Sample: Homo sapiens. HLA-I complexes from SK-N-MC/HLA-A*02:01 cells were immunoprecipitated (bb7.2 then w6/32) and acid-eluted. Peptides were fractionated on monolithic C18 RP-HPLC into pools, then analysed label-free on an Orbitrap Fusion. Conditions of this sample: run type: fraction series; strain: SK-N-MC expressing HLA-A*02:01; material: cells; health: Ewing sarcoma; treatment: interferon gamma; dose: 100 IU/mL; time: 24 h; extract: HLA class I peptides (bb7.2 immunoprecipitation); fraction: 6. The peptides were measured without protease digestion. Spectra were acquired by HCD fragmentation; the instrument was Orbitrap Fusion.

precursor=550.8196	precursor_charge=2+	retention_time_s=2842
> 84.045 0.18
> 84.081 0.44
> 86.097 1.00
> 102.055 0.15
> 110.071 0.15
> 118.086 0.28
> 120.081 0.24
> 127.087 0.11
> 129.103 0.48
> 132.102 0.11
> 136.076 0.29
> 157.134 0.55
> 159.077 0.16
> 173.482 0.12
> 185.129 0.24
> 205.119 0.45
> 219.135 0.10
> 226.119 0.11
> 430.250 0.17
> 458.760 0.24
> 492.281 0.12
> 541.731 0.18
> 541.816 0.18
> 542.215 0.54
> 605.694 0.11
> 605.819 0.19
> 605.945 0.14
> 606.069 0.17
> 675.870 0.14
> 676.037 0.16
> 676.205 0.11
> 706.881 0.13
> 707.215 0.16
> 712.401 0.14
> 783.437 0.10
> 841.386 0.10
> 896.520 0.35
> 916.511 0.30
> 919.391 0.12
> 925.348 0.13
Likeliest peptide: ALGPTNKTLSV
Conf.: 0.99
Theoretical neutral mass: 1099.6237 Da; Mass error: +0.8 ppm; Matched intensity: 48%; Source protein: Methionine synthase (MTR, Q99707); Measured neutral mass: 1099.625 Da; Order not fixed by the main ion series: A1-L2, P4-T8
Peak identities:
86.097 → imm(L/I)
157.134 → a2
205.119 → y2
84.081 → imm(K-NH3)
896.520 → b9
916.511 → y9
118.086 → y1
458.760 → y9²⁺
185.129 → b2
541.816 → parent-H2O²⁺
430.250 → y8²⁺
492.281 → b10²⁺
783.437 → b8